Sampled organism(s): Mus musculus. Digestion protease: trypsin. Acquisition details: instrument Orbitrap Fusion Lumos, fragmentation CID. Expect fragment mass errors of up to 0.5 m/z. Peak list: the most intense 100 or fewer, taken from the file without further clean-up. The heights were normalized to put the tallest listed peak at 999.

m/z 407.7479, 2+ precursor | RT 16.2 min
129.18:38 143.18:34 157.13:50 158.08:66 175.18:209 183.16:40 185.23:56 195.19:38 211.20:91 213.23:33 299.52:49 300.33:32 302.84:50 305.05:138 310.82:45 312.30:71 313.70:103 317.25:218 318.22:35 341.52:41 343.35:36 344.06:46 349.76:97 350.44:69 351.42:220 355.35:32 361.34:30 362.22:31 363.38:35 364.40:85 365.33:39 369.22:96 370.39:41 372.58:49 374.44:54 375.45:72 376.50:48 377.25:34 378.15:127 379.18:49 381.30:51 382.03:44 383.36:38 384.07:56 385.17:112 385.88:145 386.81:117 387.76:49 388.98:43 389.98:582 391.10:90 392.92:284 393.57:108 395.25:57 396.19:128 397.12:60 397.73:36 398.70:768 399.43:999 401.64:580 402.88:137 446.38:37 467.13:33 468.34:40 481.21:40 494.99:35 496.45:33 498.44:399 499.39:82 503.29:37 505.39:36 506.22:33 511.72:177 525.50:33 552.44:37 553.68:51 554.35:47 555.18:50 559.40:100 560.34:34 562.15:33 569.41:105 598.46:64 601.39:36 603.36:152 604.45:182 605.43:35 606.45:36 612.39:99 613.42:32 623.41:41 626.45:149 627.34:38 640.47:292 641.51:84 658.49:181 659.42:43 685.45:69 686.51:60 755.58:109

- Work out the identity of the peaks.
  175.18 y1 +R, 317.25 y3 +AA, 446.38 y4 +E, 559.40 y5 +L, 658.49 y6 +V, 369.22 b3 +RVL, 498.44 b4 +E, 569.41 b5 +A, 640.47 b6 +A, 157.13 y1-H2O, 351.42 b3-H2O, 623.41 b6-NH3, 129.18 a1, 398.70 precursor-H2O++, 499.39 b4 M+1, 560.34 y5 M+1, 641.51 b6 M+1, 659.42 y6 M+1

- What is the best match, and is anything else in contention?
  RVLEAAR
Certainty: 0.99